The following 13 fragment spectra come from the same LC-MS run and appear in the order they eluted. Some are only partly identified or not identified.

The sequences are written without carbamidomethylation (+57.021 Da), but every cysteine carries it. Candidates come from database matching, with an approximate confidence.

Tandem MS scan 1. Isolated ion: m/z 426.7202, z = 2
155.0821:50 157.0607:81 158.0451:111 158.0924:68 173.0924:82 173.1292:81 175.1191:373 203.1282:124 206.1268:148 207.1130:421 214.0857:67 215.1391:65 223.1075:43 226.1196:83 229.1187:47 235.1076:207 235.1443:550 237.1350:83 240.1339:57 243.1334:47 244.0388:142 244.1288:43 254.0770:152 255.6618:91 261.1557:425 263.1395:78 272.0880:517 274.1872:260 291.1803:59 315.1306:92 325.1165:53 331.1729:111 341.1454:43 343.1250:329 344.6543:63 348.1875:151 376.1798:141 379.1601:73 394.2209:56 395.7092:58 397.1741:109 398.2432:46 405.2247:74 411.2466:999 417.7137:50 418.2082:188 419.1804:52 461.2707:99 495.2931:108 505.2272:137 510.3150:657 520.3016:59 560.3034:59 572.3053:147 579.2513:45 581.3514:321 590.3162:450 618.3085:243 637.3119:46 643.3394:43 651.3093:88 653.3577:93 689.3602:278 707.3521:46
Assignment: [+27.9949]-ENAVHVR
Conf.: leaning, 75%
Other possibilities: other [doubtful, 25%]
Annotated peaks: y3 411.2466, y4 510.3150, b2 272.0880, y1 175.1191, b3 343.1250, y5 581.3514, y2 274.1872, precursor-NH3²⁺ 418.2082, b2-H2O 254.0770, b1 158.0451, a3 315.1306, y4²⁺ 255.6618, internal VH 237.1350, y1-NH3 158.0924, y5²⁺ 291.1803, y3-NH3 394.2209, b3-H2O 325.1165, precursor-H2O²⁺ 417.7137, b5 579.2513

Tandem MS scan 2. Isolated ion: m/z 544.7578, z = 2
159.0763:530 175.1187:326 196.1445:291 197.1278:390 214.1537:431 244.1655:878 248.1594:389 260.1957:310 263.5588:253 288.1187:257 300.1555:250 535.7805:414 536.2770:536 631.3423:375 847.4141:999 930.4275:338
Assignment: SAEEEEGIPK
Conf.: tentative, 45%
Other possibilities: other [tentative, 55%]
Annotated peaks: y2 244.1655, b2 159.0763, y8 930.4275, b3 288.1187, internal EGI 300.1555

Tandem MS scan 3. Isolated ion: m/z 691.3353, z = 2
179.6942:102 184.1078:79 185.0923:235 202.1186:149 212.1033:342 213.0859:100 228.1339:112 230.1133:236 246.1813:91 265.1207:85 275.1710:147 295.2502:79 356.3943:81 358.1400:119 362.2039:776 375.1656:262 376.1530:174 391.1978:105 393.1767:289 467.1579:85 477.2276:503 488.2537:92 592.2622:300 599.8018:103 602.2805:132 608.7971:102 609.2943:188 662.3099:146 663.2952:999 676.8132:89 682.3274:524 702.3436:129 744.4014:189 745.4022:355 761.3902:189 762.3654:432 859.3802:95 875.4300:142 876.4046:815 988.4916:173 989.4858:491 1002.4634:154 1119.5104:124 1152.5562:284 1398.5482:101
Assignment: QTYLNVADN[+0.9840]SGAK
Conf.: confident, 99%
Cleavages seen: 9 of 12
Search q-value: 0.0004
Annotated peaks: y7 663.2952, y9 876.4046, y4 362.2039, precursor-H2O²⁺ 682.3274, y5 477.2276, y10 989.4858, y8 762.3654, b2-H2O 212.1033, y6 592.2622, b3 393.1767, y11 1152.5562, b3-H2O 375.1656, b2 230.1133, b3-NH3 376.1530, b9-H2O 1002.4634, a2 202.1186, y3 275.1710, b6-NH3 702.3436, internal LN 228.1339, internal YLN 391.1978, b2-NH3 213.0859, y9-NH3 859.3802, b4-H2O 488.2537, internal TY 265.1207

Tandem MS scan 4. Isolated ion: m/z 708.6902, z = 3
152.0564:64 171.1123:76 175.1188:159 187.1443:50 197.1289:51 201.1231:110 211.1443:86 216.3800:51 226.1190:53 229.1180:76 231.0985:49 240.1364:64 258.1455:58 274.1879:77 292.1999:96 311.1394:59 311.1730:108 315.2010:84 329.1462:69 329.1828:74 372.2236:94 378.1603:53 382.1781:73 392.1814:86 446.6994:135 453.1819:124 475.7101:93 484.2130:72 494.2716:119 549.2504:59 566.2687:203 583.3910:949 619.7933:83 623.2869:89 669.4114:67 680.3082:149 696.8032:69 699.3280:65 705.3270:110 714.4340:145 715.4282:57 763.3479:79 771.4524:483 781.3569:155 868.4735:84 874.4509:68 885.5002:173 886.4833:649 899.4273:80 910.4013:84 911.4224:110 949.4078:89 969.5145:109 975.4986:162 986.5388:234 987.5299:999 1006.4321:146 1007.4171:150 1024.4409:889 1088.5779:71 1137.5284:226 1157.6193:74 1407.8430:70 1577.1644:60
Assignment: HSNNLGGTEGGITN[+0.9840]GMPIVVR
Conf.: fairly confident, 95%
Cleavages seen: 15 of 20
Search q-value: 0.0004
Annotated peaks: y9 987.5299, y5 583.3910, b11 1024.4409, y8 886.4833, y7 771.4524, b12 1137.5284, b5 566.2687, y1 175.1188, b8 781.3569, b11-NH3 1007.4171, b7 680.3082, b11-H2O 1006.4321, y6 714.4340, b9-H2O²⁺ 446.6994, b4 453.1819, y9²⁺ 494.2716, y9-H2O 969.5145, y5²⁺ 292.1999, b6 623.2869, b10-H2O 949.4078, internal PI 211.1443, b9 910.4013, b13²⁺ 619.7933, b8-H2O 763.3479, y2 274.1879, internal LG 171.1123, y11 1157.6193, internal LGGT 329.1828, b8-H2O²⁺ 382.1781, b10²⁺ 484.2130, b15-H2O²⁺ 696.8032, b5-NH3 549.2504, internal TE 231.0985

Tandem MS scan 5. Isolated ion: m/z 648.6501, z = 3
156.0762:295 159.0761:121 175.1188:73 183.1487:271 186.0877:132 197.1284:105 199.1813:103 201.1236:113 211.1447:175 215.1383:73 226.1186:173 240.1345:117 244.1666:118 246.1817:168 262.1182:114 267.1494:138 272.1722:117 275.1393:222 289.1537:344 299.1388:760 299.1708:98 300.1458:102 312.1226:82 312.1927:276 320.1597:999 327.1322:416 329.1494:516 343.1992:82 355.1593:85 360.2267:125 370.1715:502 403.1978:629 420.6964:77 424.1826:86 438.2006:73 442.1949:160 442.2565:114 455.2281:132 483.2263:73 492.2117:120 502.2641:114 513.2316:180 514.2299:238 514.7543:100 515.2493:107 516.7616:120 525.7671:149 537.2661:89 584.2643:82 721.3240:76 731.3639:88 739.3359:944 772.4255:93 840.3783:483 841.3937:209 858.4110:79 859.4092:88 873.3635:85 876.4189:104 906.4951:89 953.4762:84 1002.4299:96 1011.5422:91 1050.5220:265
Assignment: ASVDASISYPITPQSEAAH
Conf.: fairly confident, 90%
Cleavages seen: 8 of 18
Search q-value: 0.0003
Specificity: one end was not made by the enzyme
Annotated peaks: y7 739.3359, y7²⁺ 370.1715, y8 840.3783, y1 156.0762, internal PIT 312.1927, y10 1050.5220, y5 514.2299, b6-H2O 513.2316, internal PQSE 442.1949, y10²⁺ 525.7671, b2 159.0761, y10-H2O²⁺ 516.7616, b3-H2O 240.1345, b9-H2O 876.4189, b8 731.3639, b4-H2O 355.1593, y9 953.4762, internal PQSEAA 584.2643, y8²⁺ 420.6964, y7-H2O 721.3240

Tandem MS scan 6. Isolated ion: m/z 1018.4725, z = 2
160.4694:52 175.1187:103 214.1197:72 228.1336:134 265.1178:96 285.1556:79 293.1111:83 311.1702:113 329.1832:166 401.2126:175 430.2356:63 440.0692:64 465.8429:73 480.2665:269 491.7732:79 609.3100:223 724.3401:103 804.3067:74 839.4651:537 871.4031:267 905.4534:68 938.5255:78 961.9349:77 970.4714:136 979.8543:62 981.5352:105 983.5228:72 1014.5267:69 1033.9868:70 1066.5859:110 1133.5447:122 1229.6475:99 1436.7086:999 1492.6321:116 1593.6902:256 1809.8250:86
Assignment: INTLTDDEYVFDEPAHR isolated at M+1
Conf.: confident, 99%
Cleavages seen: 11 of 16
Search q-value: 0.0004
Annotated peaks: y4 480.2665, y7 871.4031, y13 1593.6902, y5 609.3100, b3 329.1832, y8 970.4714, b2 228.1336, y9 1133.5447, y12 1492.6321, b3-H2O 311.1702, y1 175.1187, y6 724.3401

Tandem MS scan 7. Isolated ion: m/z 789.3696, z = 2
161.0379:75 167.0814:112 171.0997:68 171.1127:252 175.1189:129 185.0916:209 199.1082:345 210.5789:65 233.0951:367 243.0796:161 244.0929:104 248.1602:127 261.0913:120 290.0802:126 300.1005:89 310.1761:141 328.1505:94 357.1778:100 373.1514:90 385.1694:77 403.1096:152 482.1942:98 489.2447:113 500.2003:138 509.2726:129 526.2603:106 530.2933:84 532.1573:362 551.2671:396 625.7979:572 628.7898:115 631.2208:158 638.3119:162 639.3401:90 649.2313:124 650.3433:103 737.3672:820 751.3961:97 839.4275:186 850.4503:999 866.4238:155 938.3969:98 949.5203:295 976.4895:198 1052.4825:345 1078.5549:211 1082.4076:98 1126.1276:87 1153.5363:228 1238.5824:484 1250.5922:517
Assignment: [+27.9949]-GIEPTGEDIEAQYK
Conf.: leaning, 80%
Other possibilities: other [doubtful, 20%]
Annotated peaks: y11²⁺ 625.7979, y11 1250.5922, b2 199.1082, y9 1052.4825, a2 171.1127, y10 1153.5363, y5 638.3119, y7 866.4238, y2 310.1761, internal PTGED 500.2003, y4 509.2726, y6 751.3961, b3 328.1505, internal EPTG 385.1694

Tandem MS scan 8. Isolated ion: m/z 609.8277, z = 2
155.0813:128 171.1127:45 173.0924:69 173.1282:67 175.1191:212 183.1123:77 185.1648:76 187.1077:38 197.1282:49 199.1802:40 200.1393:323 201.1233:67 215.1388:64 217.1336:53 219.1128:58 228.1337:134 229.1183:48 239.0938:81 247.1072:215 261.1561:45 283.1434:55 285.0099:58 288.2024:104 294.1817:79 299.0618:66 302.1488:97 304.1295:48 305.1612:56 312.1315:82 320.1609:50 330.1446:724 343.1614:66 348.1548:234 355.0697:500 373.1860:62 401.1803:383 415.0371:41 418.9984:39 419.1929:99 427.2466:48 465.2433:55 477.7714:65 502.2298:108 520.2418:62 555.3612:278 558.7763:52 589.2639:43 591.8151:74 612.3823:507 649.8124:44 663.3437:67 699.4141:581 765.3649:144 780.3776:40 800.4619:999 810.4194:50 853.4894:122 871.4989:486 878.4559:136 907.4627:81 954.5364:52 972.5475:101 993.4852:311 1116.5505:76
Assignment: [+27.9949]-AFTATSGPGLLR
Conf.: fairly confident, 85%
Other possibilities: other [doubtful, 15%]
Cleavages seen: 8 of 11
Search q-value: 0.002
Annotated peaks: y8 800.4619, b3-H2O 330.1446, y7 699.4141, y6 612.3823, y9 871.4989, b4-H2O 401.1803, y5 555.3612, b3 348.1548, b2 247.1072, y1 175.1191, internal GP 155.0813, y9-H2O 853.4894, b5-H2O 502.2298, y2 288.2024, y10 972.5475, b4 419.1929, internal TA 173.0924, internal TSGP 343.1614, y10-H2O²⁺ 477.7714, b5 520.2418, a2 219.1128, y10-H2O 954.5364, a3 320.1609, y9-H2O²⁺ 427.2466, internal GL 171.1127, b6-H2O 589.2639

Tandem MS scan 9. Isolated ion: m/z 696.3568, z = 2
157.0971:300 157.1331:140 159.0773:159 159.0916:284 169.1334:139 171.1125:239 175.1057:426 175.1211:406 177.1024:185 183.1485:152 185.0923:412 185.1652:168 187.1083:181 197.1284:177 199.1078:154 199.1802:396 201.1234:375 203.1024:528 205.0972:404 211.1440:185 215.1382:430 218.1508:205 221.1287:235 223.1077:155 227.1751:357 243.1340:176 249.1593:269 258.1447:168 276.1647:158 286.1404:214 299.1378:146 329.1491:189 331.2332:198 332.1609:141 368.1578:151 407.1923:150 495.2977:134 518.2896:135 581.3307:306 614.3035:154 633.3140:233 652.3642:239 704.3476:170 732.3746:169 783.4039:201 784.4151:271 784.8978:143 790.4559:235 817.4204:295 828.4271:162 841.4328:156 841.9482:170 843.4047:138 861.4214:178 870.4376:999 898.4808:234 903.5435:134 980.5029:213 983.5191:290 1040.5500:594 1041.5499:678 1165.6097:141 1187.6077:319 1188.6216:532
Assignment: TTFGLSMASYLAK isolated at M+2
Conf.: fairly confident, 90%
Cleavages seen: 9 of 12
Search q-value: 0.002
Annotated peaks: y8 870.4376, y10 M+1 1041.5499, y10 1040.5500, b2 203.1024, a2 175.1057, b2-H2O 185.0923, y2-NH3 201.1234, y11 1187.6077, y5 581.3307, y9 983.5191, y6 652.3642, y2 218.1508, y7 783.4039, y3 331.2332, internal GLS 258.1447, b4 407.1923, b3-H2O 332.1609

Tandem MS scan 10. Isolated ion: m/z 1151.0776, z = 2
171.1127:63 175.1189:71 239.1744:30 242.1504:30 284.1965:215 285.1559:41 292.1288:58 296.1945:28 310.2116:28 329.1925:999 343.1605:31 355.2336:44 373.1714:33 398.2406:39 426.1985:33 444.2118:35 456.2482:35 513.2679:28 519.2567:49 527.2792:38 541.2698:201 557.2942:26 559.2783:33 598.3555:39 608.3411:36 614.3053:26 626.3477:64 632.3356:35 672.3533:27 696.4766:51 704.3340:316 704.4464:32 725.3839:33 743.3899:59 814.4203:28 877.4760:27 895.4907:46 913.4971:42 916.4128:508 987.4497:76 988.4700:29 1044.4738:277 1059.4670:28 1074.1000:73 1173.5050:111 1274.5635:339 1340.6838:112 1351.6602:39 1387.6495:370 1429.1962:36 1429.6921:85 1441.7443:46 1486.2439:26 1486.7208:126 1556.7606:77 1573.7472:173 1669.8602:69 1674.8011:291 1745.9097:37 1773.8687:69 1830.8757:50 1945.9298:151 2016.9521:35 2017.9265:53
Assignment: SSPKEITAVVPYYAYGRQ[+0.9840]DR
Conf.: doubtful, 35%
Other possibilities: SSPKEITAVVPYYAYGRQDR isolated at M+1 [doubtful, 10%]; other [tentative, 55%]
Annotated peaks (top candidate): y1 175.1189, b15 1669.8602, b7 743.3899, b9-H2O 895.4907, b9 913.4971, b7-H2O 725.3839, b8 814.4203, y5-H2O 614.3053

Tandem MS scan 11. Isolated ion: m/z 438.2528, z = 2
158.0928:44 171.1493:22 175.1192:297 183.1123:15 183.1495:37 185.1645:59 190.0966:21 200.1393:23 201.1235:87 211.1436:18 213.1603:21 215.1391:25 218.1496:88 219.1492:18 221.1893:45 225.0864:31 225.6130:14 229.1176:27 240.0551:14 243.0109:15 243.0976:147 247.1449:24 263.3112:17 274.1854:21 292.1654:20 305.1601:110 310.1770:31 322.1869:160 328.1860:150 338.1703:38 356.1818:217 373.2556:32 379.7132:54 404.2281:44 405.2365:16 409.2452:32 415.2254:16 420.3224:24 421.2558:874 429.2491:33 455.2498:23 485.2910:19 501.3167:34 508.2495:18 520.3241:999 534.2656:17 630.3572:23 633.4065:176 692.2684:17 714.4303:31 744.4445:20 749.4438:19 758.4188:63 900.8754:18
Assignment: [+27.9949]-VDLVVFR
Conf.: leaning, 80%
Other possibilities: other [doubtful, 20%]
Annotated peaks: y4 520.3241, y3 421.2558, y1 175.1192, b3 356.1818, y5 633.4065, y2 322.1869, a3 328.1860, b2 243.0976, y2-NH3 305.1601, internal DL-CO 201.1235, internal LV-CO 185.1645, y1-NH3 158.0928, y3-NH3 404.2281, b3-H2O 338.1703, precursor-H2O²⁺ 429.2491, b2-H2O 225.0864, internal DL 229.1176, internal VF 247.1449, b4 455.2498, internal LV 213.1603, internal VF-CO 219.1492

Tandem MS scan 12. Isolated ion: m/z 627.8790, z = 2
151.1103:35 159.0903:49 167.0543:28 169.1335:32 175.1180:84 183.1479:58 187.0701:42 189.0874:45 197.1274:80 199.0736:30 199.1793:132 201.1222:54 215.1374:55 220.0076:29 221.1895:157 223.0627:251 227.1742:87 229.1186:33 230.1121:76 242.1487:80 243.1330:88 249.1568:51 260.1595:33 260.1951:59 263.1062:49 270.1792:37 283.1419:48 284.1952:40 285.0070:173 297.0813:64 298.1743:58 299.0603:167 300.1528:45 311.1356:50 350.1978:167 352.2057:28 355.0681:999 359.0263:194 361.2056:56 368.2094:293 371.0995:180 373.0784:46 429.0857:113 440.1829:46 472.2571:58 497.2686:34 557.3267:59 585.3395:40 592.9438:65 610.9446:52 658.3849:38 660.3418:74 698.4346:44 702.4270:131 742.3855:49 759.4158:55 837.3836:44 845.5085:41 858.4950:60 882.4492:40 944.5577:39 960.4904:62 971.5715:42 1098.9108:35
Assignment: LLGVLMAPVTQL
Conf.: leaning, 80%
Other possibilities: other [doubtful, 20%]
Annotated peaks: a2 199.1793, y2-NH3 243.1330, b2 227.1742, y2-H2O 242.1487, y5 557.3267, y3 361.2056, y7 759.4158, y7-NH3 742.3855, b7 698.4346, b3 284.1952, y2 260.1595

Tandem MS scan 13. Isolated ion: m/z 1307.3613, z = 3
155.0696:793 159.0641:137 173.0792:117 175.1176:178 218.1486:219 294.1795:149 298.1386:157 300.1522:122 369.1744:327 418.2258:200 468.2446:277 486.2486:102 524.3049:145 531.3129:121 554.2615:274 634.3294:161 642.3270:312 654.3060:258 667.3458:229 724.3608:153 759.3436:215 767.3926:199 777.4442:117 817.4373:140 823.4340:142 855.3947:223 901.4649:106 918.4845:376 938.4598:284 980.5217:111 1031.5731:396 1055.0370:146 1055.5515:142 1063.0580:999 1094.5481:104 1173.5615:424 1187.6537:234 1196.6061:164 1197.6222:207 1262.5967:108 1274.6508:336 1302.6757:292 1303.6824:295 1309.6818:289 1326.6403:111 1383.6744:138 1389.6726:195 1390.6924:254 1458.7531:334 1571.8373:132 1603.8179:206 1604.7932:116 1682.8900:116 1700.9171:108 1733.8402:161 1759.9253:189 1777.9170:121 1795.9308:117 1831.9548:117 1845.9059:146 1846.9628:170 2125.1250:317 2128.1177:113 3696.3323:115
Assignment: EAVSVPVIVDAGIGSATDIPPVMELGVDGVLTNTALAEAK isolated at M+1
Conf.: fairly confident, 90%
Cleavages seen: 15 of 39
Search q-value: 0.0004
Annotated peaks: y21²⁺ 1063.0580, y10 1031.5731, y9 918.4845, y15 1458.7531, b4-H2O 369.1744, y21 2125.1250, y13 M+1 1303.6824, y13 1302.6757, b5-H2O 468.2446, internal PPVME 554.2615, y12 1187.6537, internal PPVMEL 667.3458, y2 218.1486, y4 418.2258, internal PPV 294.1795, internal PVIVD 524.3049, y8 817.4373, y16 1571.8373, b3 300.1522, y5 531.3129, b8-H2O 777.4442, y18 1831.9548, y17-H2O 1682.8900, y17 1700.9171, y9-NH3 901.4649, b5 486.2486

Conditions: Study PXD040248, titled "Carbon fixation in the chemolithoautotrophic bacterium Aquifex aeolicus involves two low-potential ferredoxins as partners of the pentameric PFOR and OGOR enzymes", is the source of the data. Organism: Aquifex aeolicus. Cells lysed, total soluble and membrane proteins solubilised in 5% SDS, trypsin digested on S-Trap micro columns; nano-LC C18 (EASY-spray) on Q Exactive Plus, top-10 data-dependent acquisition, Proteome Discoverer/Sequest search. Recorded for this sample: strain: VF5; material: cells; medium: SME mineral medium with thiosulfate under H2/CO2; time: late exponential phase; extract: total protein extract (5% SDS), S-Trap digestion. enzyme=trypsin. Precursor fragmentation: HCD.